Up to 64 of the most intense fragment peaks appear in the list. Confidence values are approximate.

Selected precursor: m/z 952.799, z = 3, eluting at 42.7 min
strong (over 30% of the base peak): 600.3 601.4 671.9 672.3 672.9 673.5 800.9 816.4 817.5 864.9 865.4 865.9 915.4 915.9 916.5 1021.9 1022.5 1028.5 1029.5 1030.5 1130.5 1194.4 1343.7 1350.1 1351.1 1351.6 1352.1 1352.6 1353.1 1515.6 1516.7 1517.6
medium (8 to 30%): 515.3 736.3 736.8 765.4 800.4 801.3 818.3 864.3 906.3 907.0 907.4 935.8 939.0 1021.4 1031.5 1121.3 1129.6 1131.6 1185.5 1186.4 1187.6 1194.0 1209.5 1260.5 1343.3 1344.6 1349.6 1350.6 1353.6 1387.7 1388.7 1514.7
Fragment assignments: 600.3 (y6); 816.4 (y8 +SE); 1129.6 (y11 +TPD); 1514.7 (y16); 671.9 (b9^2); 736.3 (b11^2 +GA); 864.9 (b14^2 +GAE); 1021.4 (b17^2 +TPD); 1209.5 (b8-H2O); 915.4 (y19^2 or b15^2); 1028.5 (y10 or b6)
Putative peptide: (tmtpro)-HGRPFEAQDGAGAETPDSEGAPVTR
Probability: 90%
Other candidates: none
Elemental formula: C114[13C]7H187N35[15N]2O43; Calculated monoisotopic mass: 2855.3759 Da; Intensity explained: 17%; Bond coverage: 5 of 24; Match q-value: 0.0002; Protein: Tricorn protease homolog (KY5_2665c, A0A291Q885); Protein positions: 531-555; Neutral mass: 2855.375 Da; Order taken from the database: H1-D9, G10-A11, G12-E14, T15-D17, S18-E19, G20-R25

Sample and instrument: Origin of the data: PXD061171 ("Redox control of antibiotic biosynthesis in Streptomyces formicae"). The origin of the sample is Streptomyces formicae. Protease: trypsin. The mass spectrometer used was Orbitrap Eclipse, with CID as the fragmentation method. Fragment tolerance: 0.5 m/z.